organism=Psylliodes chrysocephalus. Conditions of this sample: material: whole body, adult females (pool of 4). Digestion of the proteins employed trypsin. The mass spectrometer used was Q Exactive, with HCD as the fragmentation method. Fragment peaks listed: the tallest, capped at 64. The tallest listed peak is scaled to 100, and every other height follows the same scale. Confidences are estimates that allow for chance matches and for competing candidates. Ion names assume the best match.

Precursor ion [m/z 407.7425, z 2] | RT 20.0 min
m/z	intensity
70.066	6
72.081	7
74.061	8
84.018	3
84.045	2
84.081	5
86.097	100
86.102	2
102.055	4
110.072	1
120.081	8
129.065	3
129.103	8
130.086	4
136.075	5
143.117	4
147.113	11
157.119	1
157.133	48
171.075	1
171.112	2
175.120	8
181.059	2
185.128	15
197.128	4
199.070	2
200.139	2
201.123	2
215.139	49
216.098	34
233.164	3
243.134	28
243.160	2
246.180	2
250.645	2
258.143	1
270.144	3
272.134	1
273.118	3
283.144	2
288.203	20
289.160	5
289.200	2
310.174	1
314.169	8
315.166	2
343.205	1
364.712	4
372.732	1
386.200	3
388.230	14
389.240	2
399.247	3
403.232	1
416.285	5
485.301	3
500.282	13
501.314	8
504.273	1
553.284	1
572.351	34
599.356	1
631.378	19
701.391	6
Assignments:
* 175.12 = y1
* 289.16 = y2
* 388.23 = y3
* 501.31 = y4
* 572.35 = y5
* 701.39 = y6
* 243.13 = b2
* 314.17 = b3
* 272.13 = y2-NH3
* 215.14 = a2
* 157.13 = int. AI-CO
* 185.13 = int. AI
* 72.08 = imm V
* 84.05 = imm E-H2O
* 86.10 = imm L/I
* 102.06 = imm E
Sequence: LEAIVNR [99%]
Molecular formula: C35H63N11O11; Calculated monoisotopic mass: 813.4709 Da; Precursor error: -0.5 ppm; Bond coverage: 6 of 6; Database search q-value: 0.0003; Source protein: 26S proteasome non-ATPase regulatory subunit 1 (PSYICH_LOCUS12569, A0A9P0D726); Observed mass: 813.470 Da